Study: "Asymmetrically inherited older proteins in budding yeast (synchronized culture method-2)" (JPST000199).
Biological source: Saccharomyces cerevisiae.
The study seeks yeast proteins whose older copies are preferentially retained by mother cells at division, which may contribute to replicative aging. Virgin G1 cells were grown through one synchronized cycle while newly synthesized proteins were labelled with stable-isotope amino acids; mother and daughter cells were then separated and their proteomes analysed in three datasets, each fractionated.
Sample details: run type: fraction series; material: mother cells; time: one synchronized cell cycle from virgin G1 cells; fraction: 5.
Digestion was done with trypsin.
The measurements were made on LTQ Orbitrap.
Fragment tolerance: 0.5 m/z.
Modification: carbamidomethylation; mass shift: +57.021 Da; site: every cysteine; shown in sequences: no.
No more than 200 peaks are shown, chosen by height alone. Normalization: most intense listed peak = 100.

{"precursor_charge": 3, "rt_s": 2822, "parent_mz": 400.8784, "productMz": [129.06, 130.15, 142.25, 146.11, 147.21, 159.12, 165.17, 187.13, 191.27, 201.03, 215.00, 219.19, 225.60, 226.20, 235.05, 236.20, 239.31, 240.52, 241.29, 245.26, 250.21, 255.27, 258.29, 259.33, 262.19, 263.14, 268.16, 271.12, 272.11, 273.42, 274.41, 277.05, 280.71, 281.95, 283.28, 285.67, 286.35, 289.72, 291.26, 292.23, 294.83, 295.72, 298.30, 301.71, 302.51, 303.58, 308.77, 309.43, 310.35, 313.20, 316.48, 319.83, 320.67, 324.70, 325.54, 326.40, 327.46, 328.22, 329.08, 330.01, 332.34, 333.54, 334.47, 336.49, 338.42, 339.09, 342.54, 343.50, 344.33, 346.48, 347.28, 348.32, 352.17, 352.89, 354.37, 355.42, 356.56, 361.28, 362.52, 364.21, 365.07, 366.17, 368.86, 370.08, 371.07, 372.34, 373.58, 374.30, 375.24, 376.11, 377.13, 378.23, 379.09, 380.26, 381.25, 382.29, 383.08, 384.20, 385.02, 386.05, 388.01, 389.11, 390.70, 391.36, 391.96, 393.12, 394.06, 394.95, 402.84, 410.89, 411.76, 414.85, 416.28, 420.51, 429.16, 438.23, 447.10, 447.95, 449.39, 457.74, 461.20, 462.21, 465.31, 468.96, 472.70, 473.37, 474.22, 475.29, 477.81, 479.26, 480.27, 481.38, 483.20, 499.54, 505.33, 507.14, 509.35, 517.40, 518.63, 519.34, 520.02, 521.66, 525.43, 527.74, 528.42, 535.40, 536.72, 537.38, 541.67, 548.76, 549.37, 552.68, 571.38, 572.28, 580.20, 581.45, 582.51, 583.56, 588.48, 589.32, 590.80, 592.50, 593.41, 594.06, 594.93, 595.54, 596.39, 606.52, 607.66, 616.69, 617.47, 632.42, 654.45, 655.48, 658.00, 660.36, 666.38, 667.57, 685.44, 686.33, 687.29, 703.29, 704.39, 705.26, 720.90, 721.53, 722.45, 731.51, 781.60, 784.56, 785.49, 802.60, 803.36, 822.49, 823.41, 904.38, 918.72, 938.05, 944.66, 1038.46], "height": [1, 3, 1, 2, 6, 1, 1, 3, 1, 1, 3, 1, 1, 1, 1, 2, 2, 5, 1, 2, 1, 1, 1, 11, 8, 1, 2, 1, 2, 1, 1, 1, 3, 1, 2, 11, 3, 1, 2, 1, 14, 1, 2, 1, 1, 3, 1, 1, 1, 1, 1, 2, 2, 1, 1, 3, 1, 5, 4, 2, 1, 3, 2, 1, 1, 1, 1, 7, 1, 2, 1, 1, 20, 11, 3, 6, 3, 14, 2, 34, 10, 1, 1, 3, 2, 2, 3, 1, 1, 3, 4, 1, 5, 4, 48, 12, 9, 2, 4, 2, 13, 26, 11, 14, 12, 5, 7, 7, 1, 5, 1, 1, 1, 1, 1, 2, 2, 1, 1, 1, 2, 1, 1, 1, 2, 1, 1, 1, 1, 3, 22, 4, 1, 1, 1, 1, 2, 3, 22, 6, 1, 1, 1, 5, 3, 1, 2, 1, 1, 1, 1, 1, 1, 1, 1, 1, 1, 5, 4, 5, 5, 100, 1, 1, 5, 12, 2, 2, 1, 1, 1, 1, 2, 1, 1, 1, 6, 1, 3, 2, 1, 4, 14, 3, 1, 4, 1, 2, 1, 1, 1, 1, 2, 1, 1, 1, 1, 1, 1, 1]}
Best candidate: no reliable match
Observed mass: 1199.613 Da